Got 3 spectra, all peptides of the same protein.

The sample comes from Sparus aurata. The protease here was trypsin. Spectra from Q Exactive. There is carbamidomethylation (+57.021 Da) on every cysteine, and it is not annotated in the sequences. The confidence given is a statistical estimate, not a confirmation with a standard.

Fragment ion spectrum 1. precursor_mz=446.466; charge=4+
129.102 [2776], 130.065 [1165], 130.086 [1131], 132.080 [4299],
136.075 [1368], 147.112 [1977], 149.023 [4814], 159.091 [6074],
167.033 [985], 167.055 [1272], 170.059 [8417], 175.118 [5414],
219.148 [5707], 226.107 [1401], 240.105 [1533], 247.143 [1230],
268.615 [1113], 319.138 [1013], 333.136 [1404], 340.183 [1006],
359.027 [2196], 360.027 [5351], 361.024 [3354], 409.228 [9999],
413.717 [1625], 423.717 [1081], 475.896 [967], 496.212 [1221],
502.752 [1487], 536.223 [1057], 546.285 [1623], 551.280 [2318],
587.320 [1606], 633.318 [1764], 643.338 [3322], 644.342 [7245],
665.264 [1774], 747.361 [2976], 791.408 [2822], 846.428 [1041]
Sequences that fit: {"WATHGEPSAVNSHPHR": 0.99}
Labelled peaks: 159.091 -> Imm-W | 175.118 -> y1 | 409.228 -> y3 | 423.717 -> y7^2+ | 502.752 -> y9^2+ | 546.285 -> y4 | 551.280 -> y10^2+ | 633.318 -> y5 | 747.361 -> y6 | 846.428 -> y7

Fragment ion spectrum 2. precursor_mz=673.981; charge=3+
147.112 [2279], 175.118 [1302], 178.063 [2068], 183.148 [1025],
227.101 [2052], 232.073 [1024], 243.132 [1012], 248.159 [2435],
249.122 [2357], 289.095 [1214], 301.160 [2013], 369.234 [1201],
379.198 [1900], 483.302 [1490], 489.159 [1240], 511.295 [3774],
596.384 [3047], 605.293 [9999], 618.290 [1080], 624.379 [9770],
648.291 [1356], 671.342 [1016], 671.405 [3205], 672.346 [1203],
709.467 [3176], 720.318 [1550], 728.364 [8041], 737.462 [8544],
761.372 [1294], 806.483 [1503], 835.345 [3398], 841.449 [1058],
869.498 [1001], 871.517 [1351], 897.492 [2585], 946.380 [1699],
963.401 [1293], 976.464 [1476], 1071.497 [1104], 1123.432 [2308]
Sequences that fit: {"SGRPIILCCQDDPEMTK": 0.99}
Labelled peaks: 147.112 -> y1 | 227.101 -> int PE | 248.159 -> y2 | 289.095 -> int CQ | 301.160 -> b3 | 369.234 -> b7^2+ | 379.198 -> y3 | 483.302 -> a5 | 511.295 -> b5 | 596.384 -> a6 | 605.293 -> y5 | 624.379 -> b6 | 709.467 -> a7 | 720.318 -> y6 | 737.462 -> b7 | 835.345 -> y7 | 869.498 -> a8 | 897.492 -> b8 | 946.380 -> y8-NH3 | 963.401 -> y8 | 1123.432 -> y9

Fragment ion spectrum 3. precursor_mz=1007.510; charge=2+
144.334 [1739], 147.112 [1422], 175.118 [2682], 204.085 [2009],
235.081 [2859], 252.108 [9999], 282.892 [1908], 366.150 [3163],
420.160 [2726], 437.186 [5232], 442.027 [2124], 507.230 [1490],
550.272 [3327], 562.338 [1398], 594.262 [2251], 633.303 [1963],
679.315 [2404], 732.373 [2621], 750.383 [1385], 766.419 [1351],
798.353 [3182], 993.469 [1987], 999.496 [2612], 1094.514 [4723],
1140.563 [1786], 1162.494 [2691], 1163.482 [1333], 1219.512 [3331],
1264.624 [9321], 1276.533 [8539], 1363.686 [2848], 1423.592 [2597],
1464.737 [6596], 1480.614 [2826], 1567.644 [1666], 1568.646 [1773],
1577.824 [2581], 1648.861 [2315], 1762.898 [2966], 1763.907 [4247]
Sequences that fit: {"NHNALTVGITNTVGSSICR": 0.99}
Labelled peaks: 175.118 -> y1 | 235.081 -> b2-NH3 | 252.108 -> b2 | 366.150 -> b3 | 420.160 -> b4-NH3 | 437.186 -> b4 | 550.272 -> b5 | 633.303 -> b6-H2O | 679.315 -> y6 | 732.373 -> b7-H2O | 750.383 -> b7 | 993.469 -> y9 | 1094.514 -> y10 | 1264.624 -> y12 | 1363.686 -> y13 | 1464.737 -> y14 | 1577.824 -> y15 | 1648.861 -> y16 | 1762.898 -> y17 | 1763.907 -> y17 isotope

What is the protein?
glutamine--fructose-6-phosphate transaminase (isomerizing) (GFPT2, A0A671WGV0).

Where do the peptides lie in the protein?
WATHGEPSAVNSHPHR (97-112), NHNALTVGITNTVGSSICR (453-471), SGRPIILCCQDDPEMTK (628-644).

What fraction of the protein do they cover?
Residues covered: 52; residues in the protein: 696; coverage: 7%.